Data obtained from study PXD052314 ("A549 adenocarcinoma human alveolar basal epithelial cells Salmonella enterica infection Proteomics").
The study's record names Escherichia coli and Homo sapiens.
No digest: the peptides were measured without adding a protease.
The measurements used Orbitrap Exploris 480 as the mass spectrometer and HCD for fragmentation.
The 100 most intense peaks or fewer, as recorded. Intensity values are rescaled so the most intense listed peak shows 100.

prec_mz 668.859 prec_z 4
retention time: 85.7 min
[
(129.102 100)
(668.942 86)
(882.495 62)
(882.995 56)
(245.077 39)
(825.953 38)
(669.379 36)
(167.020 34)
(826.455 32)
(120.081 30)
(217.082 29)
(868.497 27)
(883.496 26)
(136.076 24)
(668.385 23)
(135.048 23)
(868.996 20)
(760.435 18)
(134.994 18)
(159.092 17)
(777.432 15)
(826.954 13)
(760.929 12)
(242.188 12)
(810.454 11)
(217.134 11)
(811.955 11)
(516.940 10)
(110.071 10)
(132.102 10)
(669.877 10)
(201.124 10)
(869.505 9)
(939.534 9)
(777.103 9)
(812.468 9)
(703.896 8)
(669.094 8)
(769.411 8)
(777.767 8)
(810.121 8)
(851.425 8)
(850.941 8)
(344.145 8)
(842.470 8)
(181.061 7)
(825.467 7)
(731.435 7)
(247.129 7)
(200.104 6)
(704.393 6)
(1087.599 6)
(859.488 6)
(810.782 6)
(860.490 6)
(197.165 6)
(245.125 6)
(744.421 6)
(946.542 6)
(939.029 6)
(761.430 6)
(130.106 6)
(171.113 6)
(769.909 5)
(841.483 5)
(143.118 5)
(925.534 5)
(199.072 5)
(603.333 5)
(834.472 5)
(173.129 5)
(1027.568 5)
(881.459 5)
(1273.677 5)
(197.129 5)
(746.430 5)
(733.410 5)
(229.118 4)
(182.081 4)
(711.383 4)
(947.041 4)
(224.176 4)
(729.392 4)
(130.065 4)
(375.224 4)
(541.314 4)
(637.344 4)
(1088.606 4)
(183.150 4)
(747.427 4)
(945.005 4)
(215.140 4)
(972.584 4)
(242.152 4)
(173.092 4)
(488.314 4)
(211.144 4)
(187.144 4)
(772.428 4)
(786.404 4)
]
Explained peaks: 132.102 y1; 247.129 y2; 375.224 y3; 488.314 y4; 603.333 y5; 731.435 y6; 859.488 y7; 972.584 y8; 1087.599 y9; 1273.677 y10; 637.344 y10++; 945.005 y16++; 777.103 y20+++; 810.121 y21+++; 245.077 b2; 344.145 b3; 229.118 y2-H2O; 841.483 y7-H2O; 842.470 y7-NH3; 217.082 a2; 159.092 W immonium; 777.432 y20+++ M+1; 777.767 y20+++ M+2; 810.454 y21+++ M+1; 810.782 y21+++ M+2; 860.490 y7 M+1; 1088.606 y9 M+1
Call: DEVAQLKKSADTLWDIQKDLKDL (prob. 0.99)
Modifications: none | Molecular formula: C118H194N30O40 | Explained intensity: 19% | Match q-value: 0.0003 | Species: Homo sapiens | Precursor neutral mass: 2671.407 Da | Order not fixed by the main ion series: D1-E2, A4-K7, K8-L13